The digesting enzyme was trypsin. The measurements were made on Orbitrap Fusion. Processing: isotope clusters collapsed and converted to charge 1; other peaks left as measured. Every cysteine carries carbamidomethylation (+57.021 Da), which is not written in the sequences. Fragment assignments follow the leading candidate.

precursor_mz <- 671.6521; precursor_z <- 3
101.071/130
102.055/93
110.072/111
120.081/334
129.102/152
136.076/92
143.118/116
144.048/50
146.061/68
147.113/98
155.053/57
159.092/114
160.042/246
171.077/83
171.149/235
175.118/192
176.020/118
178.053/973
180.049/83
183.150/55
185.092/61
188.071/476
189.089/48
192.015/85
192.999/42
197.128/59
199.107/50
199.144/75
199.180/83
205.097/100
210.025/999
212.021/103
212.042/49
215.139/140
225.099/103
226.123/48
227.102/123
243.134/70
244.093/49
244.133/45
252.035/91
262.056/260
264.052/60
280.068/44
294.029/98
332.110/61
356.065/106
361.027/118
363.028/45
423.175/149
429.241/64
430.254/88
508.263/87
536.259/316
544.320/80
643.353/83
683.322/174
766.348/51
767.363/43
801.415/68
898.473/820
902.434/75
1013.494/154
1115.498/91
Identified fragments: 898.473 -> y8, 120.081 -> Imm-F, 536.259 -> b5, 175.118 -> y1, 683.322 -> b6, 1013.494 -> y9, 423.175 -> b4, 101.071 -> Imm-Q, 110.072 -> Imm-H, 102.055 -> Imm-E, 508.263 -> a5, 544.320 -> y5, 801.415 -> y7, 332.110 -> int SED, 766.348 -> b7-H2O
Plausible peptides: {"HGNNIFTSEDPEQNAALR": "90%"}
PTMs: none; Calculated monoisotopic mass: 2011.9348 Da; Precursor error: -0.2 ppm; Intensity explained: 30%; Cleavages seen: 8 of 17; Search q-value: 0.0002; Precursor neutral mass: 2011.934 Da